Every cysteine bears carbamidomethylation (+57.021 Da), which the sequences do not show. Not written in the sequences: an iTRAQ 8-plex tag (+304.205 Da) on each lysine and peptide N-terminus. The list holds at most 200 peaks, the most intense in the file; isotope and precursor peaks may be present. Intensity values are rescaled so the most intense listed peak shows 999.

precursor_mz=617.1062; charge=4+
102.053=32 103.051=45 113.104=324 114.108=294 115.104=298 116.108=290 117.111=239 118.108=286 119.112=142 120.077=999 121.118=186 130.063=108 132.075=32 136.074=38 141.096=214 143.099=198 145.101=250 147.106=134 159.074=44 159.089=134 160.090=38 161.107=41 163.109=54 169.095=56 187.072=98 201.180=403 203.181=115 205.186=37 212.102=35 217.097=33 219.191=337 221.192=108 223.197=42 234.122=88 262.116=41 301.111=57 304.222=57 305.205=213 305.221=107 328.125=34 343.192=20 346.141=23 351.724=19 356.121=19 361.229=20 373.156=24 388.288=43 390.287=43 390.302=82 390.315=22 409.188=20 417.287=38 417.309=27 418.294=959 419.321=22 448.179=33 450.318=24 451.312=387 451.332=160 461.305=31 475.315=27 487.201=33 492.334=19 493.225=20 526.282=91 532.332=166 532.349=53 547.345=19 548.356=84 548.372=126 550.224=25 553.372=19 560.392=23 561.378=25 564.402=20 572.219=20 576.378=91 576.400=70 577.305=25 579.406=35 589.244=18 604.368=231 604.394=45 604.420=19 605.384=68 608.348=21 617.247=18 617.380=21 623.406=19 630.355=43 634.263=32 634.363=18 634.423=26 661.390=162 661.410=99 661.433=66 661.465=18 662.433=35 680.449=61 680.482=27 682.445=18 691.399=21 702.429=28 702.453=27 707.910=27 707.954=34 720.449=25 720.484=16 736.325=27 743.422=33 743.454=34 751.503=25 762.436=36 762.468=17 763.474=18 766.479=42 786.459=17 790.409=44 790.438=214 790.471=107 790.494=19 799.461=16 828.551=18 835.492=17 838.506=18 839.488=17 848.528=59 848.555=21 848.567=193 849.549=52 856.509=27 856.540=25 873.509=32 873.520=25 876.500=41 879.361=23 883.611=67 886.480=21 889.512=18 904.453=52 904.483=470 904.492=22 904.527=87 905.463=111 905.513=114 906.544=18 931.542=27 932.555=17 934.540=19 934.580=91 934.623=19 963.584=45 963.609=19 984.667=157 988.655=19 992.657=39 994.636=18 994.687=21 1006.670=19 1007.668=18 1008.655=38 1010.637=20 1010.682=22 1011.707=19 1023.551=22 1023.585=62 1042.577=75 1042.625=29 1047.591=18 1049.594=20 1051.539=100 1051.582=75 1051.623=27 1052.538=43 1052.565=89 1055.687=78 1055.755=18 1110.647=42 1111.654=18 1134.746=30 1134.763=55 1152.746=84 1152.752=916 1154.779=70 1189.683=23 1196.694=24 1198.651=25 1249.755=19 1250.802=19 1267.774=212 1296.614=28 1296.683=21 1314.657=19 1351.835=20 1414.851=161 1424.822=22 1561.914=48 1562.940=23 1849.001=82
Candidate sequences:
  LWGENFFDPATKK (0.99)
PTMs: only the fixed ones
Theoretical neutral mass: 2464.3883 Da
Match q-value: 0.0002
Neutral mass: 2464.396 Da
Stretches of unproven order: none
Peak annotations: 102.053 (imm. E), 113.104 (tag reporter), 114.108 (tag reporter), 115.104 (tag reporter), 116.108 (tag reporter), 117.111 (tag reporter), 118.108 (tag reporter), 119.112 (tag reporter), 121.118 (tag reporter), 159.089 (imm. W), 160.090 (imm. W iso1), 301.111 (internal GEN), 390.302 (a1), 418.294 (b1), 448.179 (internal GENF), 451.312 (y1), 576.378 (a2), 604.368 (b2), 605.384 (internal ATK), 661.390 (b3), 762.436 (a4), 790.438 (b4), 883.611 (y2), 886.480 (b5-H2O), 904.483 (b5), 984.667 (y3), 1023.551 (a6), 1051.539 (b6), 1052.538 (b6 iso1), 1055.687 (y4), 1134.746 (y5-H2O), 1152.752 (y5), 1249.755 (y6-H2O), 1267.774 (y6), 1296.614 (b8-NH3), 1414.851 (y7), 1561.914 (y8)

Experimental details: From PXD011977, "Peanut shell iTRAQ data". The sample was sourced from Arachis hypogaea. Recorded for this sample: run type: fraction series; material: shell; extract: high-pH reversed-phase peptide fraction; itraq channels: mixed treatment conditions. The digestion used trypsin. Recorded on TripleTOF 5600.